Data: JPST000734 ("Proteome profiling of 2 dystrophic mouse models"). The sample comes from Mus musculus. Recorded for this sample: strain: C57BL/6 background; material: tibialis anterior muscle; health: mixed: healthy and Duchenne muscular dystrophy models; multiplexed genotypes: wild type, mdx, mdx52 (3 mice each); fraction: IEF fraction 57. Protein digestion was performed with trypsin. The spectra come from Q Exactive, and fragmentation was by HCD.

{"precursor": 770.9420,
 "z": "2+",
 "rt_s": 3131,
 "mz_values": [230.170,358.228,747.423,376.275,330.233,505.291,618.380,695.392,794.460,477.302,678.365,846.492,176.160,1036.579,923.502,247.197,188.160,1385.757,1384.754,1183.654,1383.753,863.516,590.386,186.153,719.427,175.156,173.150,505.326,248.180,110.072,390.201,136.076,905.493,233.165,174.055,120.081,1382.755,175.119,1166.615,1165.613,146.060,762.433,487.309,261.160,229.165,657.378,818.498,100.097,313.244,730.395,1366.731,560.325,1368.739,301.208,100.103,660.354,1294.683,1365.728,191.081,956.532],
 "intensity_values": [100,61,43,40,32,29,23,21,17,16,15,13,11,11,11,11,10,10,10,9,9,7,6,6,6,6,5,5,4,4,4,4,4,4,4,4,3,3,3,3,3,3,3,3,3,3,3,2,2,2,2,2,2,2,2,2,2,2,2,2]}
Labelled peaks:
* 120.081 = imm F
* 230.170 = tag ion
* 233.165 = int FL-28
* 261.160 = int FL
* 330.233 = a1
* 358.228 = b1
* 376.275 = y1
* 390.201 = int FLE
* 477.302 = a2
* 487.309 = y2-18
* 505.291 = b2
* 590.386 = a3
* 618.380 = b3
* 678.365 = y3-17
* 695.392 = y3
* 719.427 = a4
* 730.395 = b4-17
* 747.423 = b4
* 762.433 = prec-17^2+
* 794.460 = y4
* 818.498 = a5
* 846.492 = b5
* 905.493 = y5-18
* 923.502 = y5
* 1165.613 = b7
* 1166.615 = b7 iso1
* 1183.654 = y7
Assignment: [+229.1629]-QFLEVW[+3.9949]EK[+229.1629] (fairly confident, 90%)
Modifications: a TMT 6/10/11-plex tag on the N-terminus, oxidation to kynurenine on W6 and a TMT 6/10/11-plex tag on K8; Theoretical neutral mass: 1539.8703 Da; Precursor mass error: -0.5 ppm; Share of listed intensity explained: 75%; Bond coverage: 6 of 7; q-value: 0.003; Source protein: Acylamino-acid-releasing enzyme (Apeh, Q8R146); Protein positions: 119-126; Species: Mus musculus; Order not fixed by the main ion series: W6-E7